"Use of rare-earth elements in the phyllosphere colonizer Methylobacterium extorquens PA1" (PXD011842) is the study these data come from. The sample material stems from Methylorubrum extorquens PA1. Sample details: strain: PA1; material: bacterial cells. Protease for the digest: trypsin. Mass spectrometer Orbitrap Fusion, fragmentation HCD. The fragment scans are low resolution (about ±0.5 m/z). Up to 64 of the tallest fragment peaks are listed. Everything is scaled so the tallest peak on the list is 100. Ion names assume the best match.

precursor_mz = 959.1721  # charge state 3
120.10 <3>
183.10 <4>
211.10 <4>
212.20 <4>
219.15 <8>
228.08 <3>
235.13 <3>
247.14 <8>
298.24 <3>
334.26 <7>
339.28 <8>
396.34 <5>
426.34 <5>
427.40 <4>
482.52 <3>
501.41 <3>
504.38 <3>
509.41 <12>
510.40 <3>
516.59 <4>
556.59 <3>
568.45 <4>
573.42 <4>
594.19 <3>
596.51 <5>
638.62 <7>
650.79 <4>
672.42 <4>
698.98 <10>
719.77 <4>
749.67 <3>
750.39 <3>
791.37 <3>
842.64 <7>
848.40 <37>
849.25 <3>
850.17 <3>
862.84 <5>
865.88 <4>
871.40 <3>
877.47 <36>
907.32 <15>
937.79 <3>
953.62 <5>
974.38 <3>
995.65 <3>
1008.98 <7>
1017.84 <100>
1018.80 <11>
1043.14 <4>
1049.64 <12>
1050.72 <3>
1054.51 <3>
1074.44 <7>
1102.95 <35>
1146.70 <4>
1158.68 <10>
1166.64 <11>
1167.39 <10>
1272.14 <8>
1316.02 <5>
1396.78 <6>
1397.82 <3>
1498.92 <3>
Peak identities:
m/z 848.40: y7
m/z 1049.64: y10
m/z 1396.78: y13
m/z 698.98: y13²⁺
m/z 749.67: y14²⁺
m/z 1017.84: y19²⁺
m/z 1074.44: y20²⁺
m/z 1102.95: y21²⁺
m/z 1166.64: y22²⁺
m/z 1272.14: y24²⁺
m/z 877.47: y25³⁺
m/z 247.14: b2
m/z 334.26: b3
m/z 672.42: b6
m/z 842.64: b8
m/z 219.15: a2
m/z 849.25: y7 M+1
m/z 1050.72: y10 M+1
m/z 1397.82: y13 M+1
Candidate: FVSPLQGIPNVILTPHIGGSTEEAQDR (0.90)
Modified residues: none | Chemical formula: C127H203N35O41 | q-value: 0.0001